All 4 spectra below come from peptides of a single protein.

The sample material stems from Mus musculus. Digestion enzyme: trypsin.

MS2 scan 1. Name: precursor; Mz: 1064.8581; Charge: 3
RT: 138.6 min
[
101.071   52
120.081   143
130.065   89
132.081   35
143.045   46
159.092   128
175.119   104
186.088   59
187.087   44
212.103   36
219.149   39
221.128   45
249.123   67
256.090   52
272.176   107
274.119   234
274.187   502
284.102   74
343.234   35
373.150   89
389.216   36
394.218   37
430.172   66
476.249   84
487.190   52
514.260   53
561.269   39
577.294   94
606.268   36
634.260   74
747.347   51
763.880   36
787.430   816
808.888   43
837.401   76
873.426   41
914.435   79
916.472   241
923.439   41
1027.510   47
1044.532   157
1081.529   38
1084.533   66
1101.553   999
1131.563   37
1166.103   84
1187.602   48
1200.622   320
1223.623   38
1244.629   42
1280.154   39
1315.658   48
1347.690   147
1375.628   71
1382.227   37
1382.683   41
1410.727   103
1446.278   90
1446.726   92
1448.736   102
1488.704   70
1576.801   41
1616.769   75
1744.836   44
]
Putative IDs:
1. DWAGGFLDLREDLQGATFVGQEPLTSDVR (0.99)
Labelled peaks: 101.071 is Q immonium, 120.081 is F immonium, 159.092 is W immonium, 175.119 is y1, 186.088 is QG internal, 221.128 is TF-CO internal, 249.123 is TF internal, 274.119 is a2, 274.187 is y2, 284.102 is b2-H2O, 373.150 is b3, 389.216 is y3, 394.218 is y7^2, 430.172 is b4, 476.249 is y4, 487.190 is b5, 514.260 is y9-NH3^2, 577.294 is y5, 606.268 is a6, 634.260 is b6, 747.347 is b7, 787.430 is y7, 808.888 is b14^2, 837.401 is b15^2, 914.435 is b17-H2O^2, 916.472 is y8, 923.439 is b17^2, 1027.510 is y9-NH3, 1044.532 is y9, 1084.533 is y10-NH3, 1101.553 is y10, 1131.563 is b10, 1166.103 is y21^2, 1200.622 is y11, 1223.623 is y22^2, 1280.154 is y23^2, 1347.690 is y12, 1375.628 is b12, 1410.727 is y26^2, 1448.736 is y13, 1488.704 is b13, 1576.801 is y15, 1616.769 is b14, 1744.836 is b16

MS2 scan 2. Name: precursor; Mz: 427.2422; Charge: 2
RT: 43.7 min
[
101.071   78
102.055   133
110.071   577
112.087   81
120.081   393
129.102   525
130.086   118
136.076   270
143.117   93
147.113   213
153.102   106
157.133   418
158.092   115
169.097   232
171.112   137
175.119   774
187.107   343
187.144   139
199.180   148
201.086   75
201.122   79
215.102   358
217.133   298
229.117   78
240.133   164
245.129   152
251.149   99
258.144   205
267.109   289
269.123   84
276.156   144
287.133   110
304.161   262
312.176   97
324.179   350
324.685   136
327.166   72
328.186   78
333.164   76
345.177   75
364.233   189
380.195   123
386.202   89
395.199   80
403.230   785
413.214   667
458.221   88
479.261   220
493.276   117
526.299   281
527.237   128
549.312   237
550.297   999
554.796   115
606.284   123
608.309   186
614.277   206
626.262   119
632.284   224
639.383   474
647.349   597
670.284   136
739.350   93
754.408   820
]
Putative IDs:
1. VDLIHEK (0.99)
Labelled peaks: 102.055 is E immonium, 110.071 is H immonium, 129.102 is y1-H2O, 130.086 is y1-NH3, 147.113 is y1, 187.107 is a2, 215.102 is b2, 258.144 is y2-H2O, 276.156 is y2, 328.186 is b3, 364.233 is LIH internal, 380.195 is IHE internal, 395.199 is y3-H2O, 413.214 is y3, 479.261 is DLIH internal, 493.276 is LIHE internal, 526.299 is y4, 639.383 is y5, 754.408 is y6
Probably co-isolated: KEAESSPFVER [z=3] - 175.119 is y1, 304.161 is y2, 403.230 is y3, 458.221 is b4, 550.297 is y4, 632.284 is b6, 647.349 is y5

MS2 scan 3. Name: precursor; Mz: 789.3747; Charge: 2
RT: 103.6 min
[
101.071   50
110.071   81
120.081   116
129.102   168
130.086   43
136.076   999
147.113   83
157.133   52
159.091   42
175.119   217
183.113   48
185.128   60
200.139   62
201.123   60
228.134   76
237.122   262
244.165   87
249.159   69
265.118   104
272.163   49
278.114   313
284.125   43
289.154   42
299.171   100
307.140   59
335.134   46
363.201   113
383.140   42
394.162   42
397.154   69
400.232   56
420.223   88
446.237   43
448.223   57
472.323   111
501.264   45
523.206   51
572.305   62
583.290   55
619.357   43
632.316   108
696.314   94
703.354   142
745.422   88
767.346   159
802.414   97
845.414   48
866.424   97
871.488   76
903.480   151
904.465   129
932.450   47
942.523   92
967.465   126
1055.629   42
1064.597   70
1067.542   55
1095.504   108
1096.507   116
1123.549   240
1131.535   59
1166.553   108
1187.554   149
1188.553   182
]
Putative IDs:
1. GGYLGYTVAWM[Oxidation]TSR (0.99)
Labelled peaks: 136.076 is Y immonium, 159.091 is W immonium, 175.119 is y1, 272.163 is TVA internal, 278.114 is b3, 363.201 is y3, 420.223 is a5, 446.237 is y4-CH4SO, 448.223 is b5, 632.316 is y5-CH4SO, 696.314 is y5, 703.354 is y6-CH4SO, 767.346 is y6, 866.424 is y7, 967.465 is y8, 1123.549 is y10-CH4SO, 1187.554 is y10, 1188.553 is y10 13C
Probably co-isolated: ALNLAYSSIYGSYR [z=2] - 185.128 is b2, 299.171 is b3, 845.414 is y7, 932.450 is y8, 1166.553 is y10

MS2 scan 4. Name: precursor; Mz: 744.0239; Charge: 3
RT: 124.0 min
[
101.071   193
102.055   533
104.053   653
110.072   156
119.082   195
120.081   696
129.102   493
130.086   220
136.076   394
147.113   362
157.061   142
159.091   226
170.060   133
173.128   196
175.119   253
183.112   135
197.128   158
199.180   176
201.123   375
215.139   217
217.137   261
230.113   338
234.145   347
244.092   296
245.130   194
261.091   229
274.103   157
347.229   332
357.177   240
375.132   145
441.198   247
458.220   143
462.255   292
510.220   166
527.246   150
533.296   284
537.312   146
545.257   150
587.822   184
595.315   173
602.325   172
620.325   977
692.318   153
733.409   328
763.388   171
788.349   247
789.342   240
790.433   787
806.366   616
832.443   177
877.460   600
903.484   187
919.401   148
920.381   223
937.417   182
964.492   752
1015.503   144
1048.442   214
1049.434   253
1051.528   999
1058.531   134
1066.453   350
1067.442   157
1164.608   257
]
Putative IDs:
1. QDLTSFNMELSSSGISADLSK (0.99)
Labelled peaks: 101.071 is a1, 102.055 is E immonium, 104.053 is M immonium, 120.081 is F immonium, 129.102 is y1-H2O, 130.086 is y1-NH3, 147.113 is y1, 173.128 is LS-CO internal, 183.112 is LS-H2O internal, 197.128 is LT-H2O internal, 201.123 is LS internal, 215.139 is LT internal, 234.145 is y2, 244.092 is b2, 261.091 is ME internal, 274.103 is SAD internal, 347.229 is y3, 357.177 is b3, 375.132 is NME internal, 441.198 is b4-NH3, 458.220 is b4, 462.255 is y4, 527.246 is b5-H2O, 533.296 is y5, 545.257 is b5, 620.325 is y6, 692.318 is b6, 733.409 is y7, 788.349 is b7-H2O, 789.342 is b7-NH3, 790.433 is y8, 806.366 is b7, 877.460 is y9, 919.401 is b8-H2O, 920.381 is b8-NH3, 937.417 is b8, 964.492 is y10, 1048.442 is b9-H2O, 1049.434 is b9-NH3, 1051.528 is y11, 1066.453 is b9, 1164.608 is y12

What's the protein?
Integrin alpha-L (Itgal, P24063).

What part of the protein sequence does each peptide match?
QDLTSFNMELSSSGISADLSK (338-358), DWAGGFLDLREDLQGATFVGQEPLTSDVR (370-398), GGYLGYTVAWMTSR (399-412), VDLIHEK (1078-1084).

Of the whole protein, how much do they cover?
Coverage by residue: 71 of 1162 (6%).